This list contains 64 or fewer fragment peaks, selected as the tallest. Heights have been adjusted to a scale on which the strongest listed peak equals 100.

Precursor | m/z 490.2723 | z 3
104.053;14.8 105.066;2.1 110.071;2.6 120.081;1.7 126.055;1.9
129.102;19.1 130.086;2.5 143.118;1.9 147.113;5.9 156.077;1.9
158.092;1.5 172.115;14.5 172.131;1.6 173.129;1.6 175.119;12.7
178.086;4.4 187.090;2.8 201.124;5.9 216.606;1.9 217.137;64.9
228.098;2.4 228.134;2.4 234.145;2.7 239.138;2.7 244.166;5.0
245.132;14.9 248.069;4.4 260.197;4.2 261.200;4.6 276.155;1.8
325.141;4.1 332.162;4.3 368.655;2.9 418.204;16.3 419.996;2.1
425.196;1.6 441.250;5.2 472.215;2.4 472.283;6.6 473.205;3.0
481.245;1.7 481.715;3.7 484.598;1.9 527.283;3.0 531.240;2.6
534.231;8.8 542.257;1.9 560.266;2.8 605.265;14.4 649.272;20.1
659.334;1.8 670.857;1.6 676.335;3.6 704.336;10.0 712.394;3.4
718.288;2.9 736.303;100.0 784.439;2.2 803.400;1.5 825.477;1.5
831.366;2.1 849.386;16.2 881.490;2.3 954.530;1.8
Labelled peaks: 147.113 y1; 244.166 y2; 527.283 y5; 712.394 y7; 825.477 y8; 954.530 y9; 670.857 y13(2+); 129.102 y1-H2O; 130.086 y1-NH3; 484.598 precursor-NH3(3+)
Potential peptides:
  KDTAVELGKGPEPK: 0.90
Mods: none; Calculated mass: 1467.7933 Da; Precursor mass error: +1.2 ppm; Matched intensity: 10%; Cleavages seen: 7 of 13; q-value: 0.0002; Protein match: Microtubule-associated protein 1A (Map1a, Q9QYR6); Position in protein: 1403-1416; Order taken from the database: D2-V5, G8-K9, G10-E12

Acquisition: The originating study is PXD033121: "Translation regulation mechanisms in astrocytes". Derived from Mus musculus. The protease used was trypsin. Peptides were fragmented with HCD and the spectra were recorded on Q Exactive HF.